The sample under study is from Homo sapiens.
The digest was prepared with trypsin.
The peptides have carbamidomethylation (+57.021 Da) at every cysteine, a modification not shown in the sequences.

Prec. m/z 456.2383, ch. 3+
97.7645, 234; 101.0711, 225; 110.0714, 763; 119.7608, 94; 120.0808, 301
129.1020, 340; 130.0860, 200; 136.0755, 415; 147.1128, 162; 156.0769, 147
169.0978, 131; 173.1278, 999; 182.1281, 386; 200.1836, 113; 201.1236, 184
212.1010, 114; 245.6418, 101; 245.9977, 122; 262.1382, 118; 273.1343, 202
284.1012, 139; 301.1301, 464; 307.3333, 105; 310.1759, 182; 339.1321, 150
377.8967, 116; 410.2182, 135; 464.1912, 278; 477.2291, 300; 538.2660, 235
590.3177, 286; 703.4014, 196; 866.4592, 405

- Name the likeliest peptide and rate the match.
  TVYHYLISQDK
Est. probability: 0.99

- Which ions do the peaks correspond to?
  y(1) at 147.1128 | y(2) at 262.1382 | y(4) at 477.2291 | y(5) at 590.3177 | y(6) at 703.4014 | y(7) at 866.4592 | b(2) at 201.1236 | y(1)-H2O at 129.1020 | y(1)-NH3 at 130.0860 | a(2) at 173.1278 | internal-YH-CO at 273.1343 | internal-YH at 301.1301 | internal-YHY at 464.1912 | Q immonium at 101.0711 | H immonium at 110.0714 | Y immonium at 136.0755

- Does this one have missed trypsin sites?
  None present.